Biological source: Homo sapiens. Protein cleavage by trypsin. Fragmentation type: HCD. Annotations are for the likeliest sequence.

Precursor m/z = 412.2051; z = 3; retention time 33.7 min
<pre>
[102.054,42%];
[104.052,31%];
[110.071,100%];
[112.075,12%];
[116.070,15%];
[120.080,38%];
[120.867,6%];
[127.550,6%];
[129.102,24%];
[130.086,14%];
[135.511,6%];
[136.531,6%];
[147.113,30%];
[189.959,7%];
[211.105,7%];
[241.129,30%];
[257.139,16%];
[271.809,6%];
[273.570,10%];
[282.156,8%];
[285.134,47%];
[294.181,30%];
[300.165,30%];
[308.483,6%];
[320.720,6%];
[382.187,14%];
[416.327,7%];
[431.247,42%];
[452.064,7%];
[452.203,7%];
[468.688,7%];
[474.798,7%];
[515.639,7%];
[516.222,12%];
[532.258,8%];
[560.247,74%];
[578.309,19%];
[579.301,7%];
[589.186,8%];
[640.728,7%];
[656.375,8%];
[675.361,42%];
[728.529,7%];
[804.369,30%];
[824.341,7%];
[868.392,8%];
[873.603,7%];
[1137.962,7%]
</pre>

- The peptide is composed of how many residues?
  It contains 9 residues.

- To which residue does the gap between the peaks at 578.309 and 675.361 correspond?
  The spacing of 97.052 matches proline (P), whose residue mass is 97.053.

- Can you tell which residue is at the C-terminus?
  Lysine, i.e. K.

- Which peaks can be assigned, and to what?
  {"y1+ +K": 147.113, "y2+ +F": 294.181, "y4+ +FH": 578.309, "y5+ +P": 675.361, "b2+ +[+42.0106]-TR": 300.165, "b4+ +ME": 560.247, "b6+ +PF": 804.369, "y1-H2O+": 129.102, "y1-NH3+": 130.086, "b2-H2O+": 282.156, "a1+": 116.070, "a4+": 532.258, "int(FH-CO)": 257.139, "int(FH)": 285.134, "int(PFH)": 382.187, "imm. E": 102.054, "imm. M": 104.052, "imm. H": 110.071, "imm. F": 120.080}

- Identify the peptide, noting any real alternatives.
  [+42.0106]-TRMEPFHFK
Match confidence: 99%

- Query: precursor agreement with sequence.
  Error -2.4 ppm vs. calculated m/z 412.2061.

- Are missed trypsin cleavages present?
  1, after R2.

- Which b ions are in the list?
  b2, b4 and b6.

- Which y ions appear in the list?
  y1, y2, y4 and y5.